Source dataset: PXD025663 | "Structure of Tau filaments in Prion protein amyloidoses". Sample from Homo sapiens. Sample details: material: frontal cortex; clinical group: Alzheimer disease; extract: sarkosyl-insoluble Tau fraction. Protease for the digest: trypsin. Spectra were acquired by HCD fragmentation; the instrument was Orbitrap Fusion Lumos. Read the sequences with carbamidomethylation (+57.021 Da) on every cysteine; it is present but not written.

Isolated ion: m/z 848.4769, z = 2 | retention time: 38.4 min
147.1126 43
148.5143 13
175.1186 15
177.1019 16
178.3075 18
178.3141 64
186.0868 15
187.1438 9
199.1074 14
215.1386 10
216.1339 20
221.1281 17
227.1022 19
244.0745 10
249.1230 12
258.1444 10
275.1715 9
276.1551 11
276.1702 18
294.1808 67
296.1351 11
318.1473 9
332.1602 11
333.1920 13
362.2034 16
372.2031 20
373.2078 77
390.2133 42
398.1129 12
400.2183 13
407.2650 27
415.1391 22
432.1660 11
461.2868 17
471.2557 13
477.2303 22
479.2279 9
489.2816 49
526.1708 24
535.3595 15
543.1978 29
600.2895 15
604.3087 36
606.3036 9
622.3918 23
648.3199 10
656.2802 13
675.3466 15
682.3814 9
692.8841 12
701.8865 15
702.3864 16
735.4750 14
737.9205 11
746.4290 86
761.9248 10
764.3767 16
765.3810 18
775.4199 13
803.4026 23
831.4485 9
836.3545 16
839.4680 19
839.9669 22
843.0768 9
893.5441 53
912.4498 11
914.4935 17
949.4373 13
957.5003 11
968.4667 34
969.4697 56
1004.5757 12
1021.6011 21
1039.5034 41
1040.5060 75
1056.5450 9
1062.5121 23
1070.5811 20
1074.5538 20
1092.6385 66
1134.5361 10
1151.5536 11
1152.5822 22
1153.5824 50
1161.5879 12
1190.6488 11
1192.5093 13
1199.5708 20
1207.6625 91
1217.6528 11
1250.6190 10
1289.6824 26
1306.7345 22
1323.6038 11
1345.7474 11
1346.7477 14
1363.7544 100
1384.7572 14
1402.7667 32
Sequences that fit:
- GFKGVDAQGTLSKIFK [99%]
Mods: none; Bonds covered: 13 of 15; Residues the ladder does not order: G1-F2, G9-T10
Fragment annotation:
- 147.1126: y1
- 294.1808: y2
- 407.2650: y3
- 535.3595: y4
- 622.3918: y5
- 735.4750: y6
- 893.5441: y8
- 1021.6011: y9
- 1092.6385: y10
- 1207.6625: y11
- 1306.7345: y12
- 1363.7544: y13
- 682.3814: y13++
- 746.4290: y14++
- 333.1920: b3
- 390.2133: b4
- 489.2816: b5
- 604.3087: b6
- 675.3466: b7
- 803.4026: b8
- 1074.5538: b11
- 1161.5879: b12
- 1289.6824: b13
- 1402.7667: b14
- 701.8865: b14++
- 775.4199: b15++
- 276.1702: y2-H2O
- 1004.5757: y9-NH3
- 1190.6488: y11-NH3
- 1345.7474: y13-H2O
- 737.9205: y14-NH3++
- 372.2031: b4-H2O
- 1056.5450: b11-H2O
- 1384.7572: b14-H2O
- 692.8841: b14-H2O++
- 177.1019: a2
- 461.2868: a5
- 839.4680: precursor-H2O++
- 839.9669: precursor-NH3++
- 186.0868: internal QG
- 187.1438: internal TL-CO
- 215.1386: internal TL
- 216.1339: internal SK
- 400.2183: internal KGVD
- 702.3864: b14++ isotope
- 1346.7477: y13-H2O isotope